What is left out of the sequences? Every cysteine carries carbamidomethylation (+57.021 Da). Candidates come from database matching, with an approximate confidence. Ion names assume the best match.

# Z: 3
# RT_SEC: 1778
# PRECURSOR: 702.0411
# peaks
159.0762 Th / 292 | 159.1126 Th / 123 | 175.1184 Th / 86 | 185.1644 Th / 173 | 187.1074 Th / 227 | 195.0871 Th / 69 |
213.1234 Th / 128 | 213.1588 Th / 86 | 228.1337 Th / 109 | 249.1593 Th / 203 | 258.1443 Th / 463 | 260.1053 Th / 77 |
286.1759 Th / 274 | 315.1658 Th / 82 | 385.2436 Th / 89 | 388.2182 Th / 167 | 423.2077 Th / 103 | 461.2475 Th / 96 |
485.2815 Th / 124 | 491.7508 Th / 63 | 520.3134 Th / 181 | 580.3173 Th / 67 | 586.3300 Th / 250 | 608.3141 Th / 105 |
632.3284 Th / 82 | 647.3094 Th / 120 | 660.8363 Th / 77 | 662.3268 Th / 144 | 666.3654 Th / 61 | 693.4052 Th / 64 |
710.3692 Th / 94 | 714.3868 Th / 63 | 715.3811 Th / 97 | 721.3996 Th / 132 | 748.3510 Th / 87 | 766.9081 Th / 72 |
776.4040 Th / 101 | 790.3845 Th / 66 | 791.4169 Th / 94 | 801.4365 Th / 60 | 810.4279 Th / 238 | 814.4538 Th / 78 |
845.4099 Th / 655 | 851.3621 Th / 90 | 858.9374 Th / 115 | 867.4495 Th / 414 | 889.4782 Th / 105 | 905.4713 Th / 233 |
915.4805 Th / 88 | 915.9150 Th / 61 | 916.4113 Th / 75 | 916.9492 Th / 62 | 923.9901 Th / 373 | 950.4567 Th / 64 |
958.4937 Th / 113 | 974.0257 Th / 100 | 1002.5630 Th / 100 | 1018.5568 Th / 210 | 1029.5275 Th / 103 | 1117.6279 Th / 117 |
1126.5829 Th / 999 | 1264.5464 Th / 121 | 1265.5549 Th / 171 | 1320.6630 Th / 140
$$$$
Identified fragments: y(1) at 175.1184 | y(5) at 461.2475 | y(7) at 647.3094 | y(8) at 748.3510 | y(9) at 845.4099 | y(9)^2 at 423.2077 | y(10) at 958.4937 | y(11) at 1029.5275 | y(12) at 1126.5829 | y(13)^2 at 632.3284 | y(14) at 1320.6630 | y(14)^2 at 660.8363 | y(15)^2 at 710.3692 | y(16)^2 at 766.9081 | y(17)^2 at 810.4279 | y(18)^2 at 867.4495 | y(19)^2 at 923.9901 | b(2) at 159.0762 | b(3) at 258.1443 | y(18)-NH3^2 at 858.9374 | y(19)-NH3^2 at 915.4805 | VL-CO internal at 185.1644 | GH internal at 195.0871 | VL internal at 213.1588 | LN internal at 228.1337 | LNS internal at 315.1658
Proposed peptides:
1) SAVLNSLVGHPALPTGEGGATR (99%)
Modified residues: none | Molecular formula: C90H150N28O30 | Monoisotopic mass: 2103.1073 Da | Intensity explained: 54% | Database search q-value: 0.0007 | Measured neutral mass: 2103.101 Da

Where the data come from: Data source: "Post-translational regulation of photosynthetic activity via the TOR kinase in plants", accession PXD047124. Sample species: Nicotiana benthamiana. Conditions of this sample: material: leaf; treatment: AZD-8055 (TOR inhibitor); dose: 10 µM. enzyme=trypsin. How were the spectra acquired? On Q Exactive, using HCD.